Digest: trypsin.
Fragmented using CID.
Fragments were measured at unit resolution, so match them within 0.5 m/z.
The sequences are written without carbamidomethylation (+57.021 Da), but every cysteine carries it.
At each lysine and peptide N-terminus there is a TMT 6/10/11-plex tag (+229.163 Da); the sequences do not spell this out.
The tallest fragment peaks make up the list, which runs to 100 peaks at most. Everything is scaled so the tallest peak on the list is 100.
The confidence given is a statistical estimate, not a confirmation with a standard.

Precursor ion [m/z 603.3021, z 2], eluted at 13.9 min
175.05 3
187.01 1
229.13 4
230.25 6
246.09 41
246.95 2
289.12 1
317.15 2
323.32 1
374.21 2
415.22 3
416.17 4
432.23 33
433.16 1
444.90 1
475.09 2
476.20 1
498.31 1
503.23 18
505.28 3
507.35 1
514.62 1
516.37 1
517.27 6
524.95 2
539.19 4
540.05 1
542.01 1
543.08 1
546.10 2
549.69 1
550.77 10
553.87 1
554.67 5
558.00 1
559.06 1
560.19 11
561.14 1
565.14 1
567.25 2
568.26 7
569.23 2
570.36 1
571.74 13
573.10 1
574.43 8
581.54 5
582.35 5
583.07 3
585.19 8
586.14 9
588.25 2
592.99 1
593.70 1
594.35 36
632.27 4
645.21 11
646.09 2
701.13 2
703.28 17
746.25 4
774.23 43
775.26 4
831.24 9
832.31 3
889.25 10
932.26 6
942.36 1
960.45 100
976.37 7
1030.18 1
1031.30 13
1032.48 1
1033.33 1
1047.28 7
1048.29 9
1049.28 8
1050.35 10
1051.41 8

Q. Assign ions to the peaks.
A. 175.05 (y1) | 246.09 (y2) | 432.23 (y4) | 632.27 (y6) | 703.28 (y7) | 889.25 (y9) | 317.15 (b1) | 503.23 (b3) | 574.43 (b4) | 645.21 (b5) | 774.23 (b6) | 831.24 (b7) | 960.45 (b8) | 1031.30 (b9) | 229.13 (y2-NH3) | 415.22 (y4-NH3) | 475.09 (a3) | 746.25 (a6) | 594.35 (precursor-H2O^2) | 433.16 (y4+i) | 646.09 (b5+i) | 775.26 (b6+i) | 1032.48 (b9+i)

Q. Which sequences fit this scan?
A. SGEAAEGEAR (99%)